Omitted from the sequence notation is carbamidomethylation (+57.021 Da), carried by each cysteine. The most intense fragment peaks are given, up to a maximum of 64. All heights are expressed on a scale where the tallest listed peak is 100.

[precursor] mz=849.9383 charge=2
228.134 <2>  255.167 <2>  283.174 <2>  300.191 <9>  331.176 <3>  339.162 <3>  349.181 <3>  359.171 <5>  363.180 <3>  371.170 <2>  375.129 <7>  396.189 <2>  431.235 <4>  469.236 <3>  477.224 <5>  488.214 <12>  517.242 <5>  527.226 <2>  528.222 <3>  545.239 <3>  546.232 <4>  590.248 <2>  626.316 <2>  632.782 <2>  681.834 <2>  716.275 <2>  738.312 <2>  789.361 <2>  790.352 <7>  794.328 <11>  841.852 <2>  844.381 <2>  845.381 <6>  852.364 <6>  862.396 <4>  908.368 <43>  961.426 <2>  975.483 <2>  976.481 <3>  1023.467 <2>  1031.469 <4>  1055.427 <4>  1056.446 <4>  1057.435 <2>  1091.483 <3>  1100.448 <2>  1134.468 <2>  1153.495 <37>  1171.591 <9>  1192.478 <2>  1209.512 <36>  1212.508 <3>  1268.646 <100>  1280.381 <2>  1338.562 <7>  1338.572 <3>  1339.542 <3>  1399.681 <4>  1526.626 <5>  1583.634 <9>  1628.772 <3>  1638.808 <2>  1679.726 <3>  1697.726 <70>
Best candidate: SVLMPPVLGNQETGEK - 90%
Formula: C73H123N19O25S; Calculated monoisotopic mass: 1697.8658 Da; Mass error: -2.2 ppm; Share of listed intensity explained: 28%; Cleavages seen: 5 of 15; Species: Mus musculus; Observed mass: 1697.862 Da; Order taken from the database: S1-L3, P6-V7, G9-K16
Ions assigned: 862.396 = y8 | 975.483 = y9 | 1171.591 = y11 | 1268.646 = y12 | 1399.681 = y13 | 300.191 = b3 | 431.235 = b4 | 546.232 = y5-NH3 | 844.381 = y8-H2O | 626.316 = y12-NH3²⁺

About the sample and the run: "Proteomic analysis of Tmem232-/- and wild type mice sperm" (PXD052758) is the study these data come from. In terms of species, the sample is from Mus musculus. Sperm lysed in 8 M urea with protease inhibitors, sonicated, BCA-quantified, trypsin-digested, TMT-labelled; UPLC coupled to timsTOF Pro; MaxQuant search against UniProt mouse. The sample: material: sperm from caudal epididymis; time: 8 weeks old; multiplexed genotypes: Tmem232 knockout and wild type. Digestion protease: trypsin. Mass spectrometer used: timsTOF Pro. Peaks come from MaxQuant's processed lists, in which most multiply charged fragments are given as 1+.